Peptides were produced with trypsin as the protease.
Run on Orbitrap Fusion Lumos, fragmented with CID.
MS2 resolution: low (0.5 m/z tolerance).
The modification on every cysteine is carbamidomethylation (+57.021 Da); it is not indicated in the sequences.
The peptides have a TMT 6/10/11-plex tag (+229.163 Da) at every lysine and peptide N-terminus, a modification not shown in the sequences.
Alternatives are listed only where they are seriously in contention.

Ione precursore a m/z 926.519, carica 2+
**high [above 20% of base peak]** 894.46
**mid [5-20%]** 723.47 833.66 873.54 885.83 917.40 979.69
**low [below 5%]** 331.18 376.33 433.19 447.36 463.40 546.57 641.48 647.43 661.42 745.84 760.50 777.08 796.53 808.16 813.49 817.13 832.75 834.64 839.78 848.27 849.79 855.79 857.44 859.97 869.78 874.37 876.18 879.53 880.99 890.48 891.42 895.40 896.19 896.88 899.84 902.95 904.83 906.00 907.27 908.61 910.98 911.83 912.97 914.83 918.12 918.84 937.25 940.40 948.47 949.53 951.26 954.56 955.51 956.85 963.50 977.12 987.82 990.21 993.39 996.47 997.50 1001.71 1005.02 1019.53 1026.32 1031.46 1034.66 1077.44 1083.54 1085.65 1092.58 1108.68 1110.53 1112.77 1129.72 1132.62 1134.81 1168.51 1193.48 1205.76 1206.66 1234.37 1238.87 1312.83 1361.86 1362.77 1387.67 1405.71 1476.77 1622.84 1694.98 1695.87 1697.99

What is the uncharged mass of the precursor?
Computed: 1851.023 Da. Method: (m/z − 1.00728) × 2.

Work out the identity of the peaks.
376.33 = y_1 +K; 447.36 = y_2 +A; 647.43 = y_4 +TV; 760.50 = y_5 +L; 873.54 = y_6 +L; 1129.72 = y_8 +QQ; 723.47 = b_4; 1092.58 = b_7 +QQL; 1205.76 = b_8 +L; 1476.77 = b_11 +TVA; 874.37 = y_6 13C; 1206.66 = b_8 13C

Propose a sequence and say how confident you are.
AFCDQQLLTVAK
How sure: firm, 99%